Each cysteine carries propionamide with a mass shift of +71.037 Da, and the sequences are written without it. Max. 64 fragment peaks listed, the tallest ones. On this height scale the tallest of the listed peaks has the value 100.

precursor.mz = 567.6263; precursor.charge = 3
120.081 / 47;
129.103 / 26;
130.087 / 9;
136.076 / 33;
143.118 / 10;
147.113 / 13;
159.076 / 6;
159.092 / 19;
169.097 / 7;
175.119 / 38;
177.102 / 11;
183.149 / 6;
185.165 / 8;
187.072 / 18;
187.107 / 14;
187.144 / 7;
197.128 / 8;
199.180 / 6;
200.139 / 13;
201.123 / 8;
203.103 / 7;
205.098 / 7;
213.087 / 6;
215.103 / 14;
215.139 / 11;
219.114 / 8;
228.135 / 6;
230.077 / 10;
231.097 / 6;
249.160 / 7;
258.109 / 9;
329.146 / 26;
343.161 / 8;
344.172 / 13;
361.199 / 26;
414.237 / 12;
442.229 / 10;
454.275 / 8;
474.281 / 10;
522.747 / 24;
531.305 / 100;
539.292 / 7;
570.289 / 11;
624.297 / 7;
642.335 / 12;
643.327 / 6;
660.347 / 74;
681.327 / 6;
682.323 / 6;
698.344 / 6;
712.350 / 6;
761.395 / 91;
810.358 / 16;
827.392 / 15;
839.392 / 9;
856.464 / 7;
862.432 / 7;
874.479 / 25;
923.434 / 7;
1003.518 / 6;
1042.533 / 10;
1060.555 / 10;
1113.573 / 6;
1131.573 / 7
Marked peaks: y(1)+ (175.119); y(2)+ (361.199); y(3)+ (474.281); y(4)+ (531.305); y(5)+ (660.347); y(6)+ (761.395); y(7)+ (874.479); y(8)+ (1003.518); y(10)+ (1131.573); b(2)+ (215.103); b(3)+ (329.146); b(4)+ (442.229); b(5)+ (570.289); b(7)+ (698.344); b(8)+ (827.392); y(2)-NH3+ (344.172); y(5)-H2O+ (642.335); y(5)-NH3+ (643.327); y(7)-H2O+ (856.464); y(9)-H2O+ (1042.533); y(10)-H2O+ (1113.573); b(6)-NH3+ (624.297); b(7)-NH3+ (681.327); b(8)-NH3+ (810.358); a(2)+ (187.107); a(4)+ (414.237); int GE-CO (159.076); int GE (187.072); int LT-CO (187.144); int LT-H2O (197.128); int NI-CO (200.139); int TE-CO (203.103); int TE-H2O (213.087); int LT (215.139); int NI (228.135); int DN (230.077); int TE (231.097); int AGE (258.109); int DNI (343.161); W immonium (159.092)
Assignment: VDNIQAGELTEGIWR
Match confidence: 99%
Competing matches: none in contention
Modified residues: none; Elemental formula: C74H117N21O25; Calculated mass: 1699.8529 Da; Error: +2.4 ppm; Intensity explained: 71%; Order taken from the database: V1-D2, A6-G7

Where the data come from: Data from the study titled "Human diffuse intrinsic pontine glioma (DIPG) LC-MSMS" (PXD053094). Sample source (organism): Homo sapiens. Experimental condition: material: anti-Flag immunoprecipitate from whole-cell lysate; extract: Flag affinity pull-down, SDS-PAGE gel bands. Protein cleavage by trypsin. The fragmentation method was HCD, and the measurements were made on Q Exactive HF.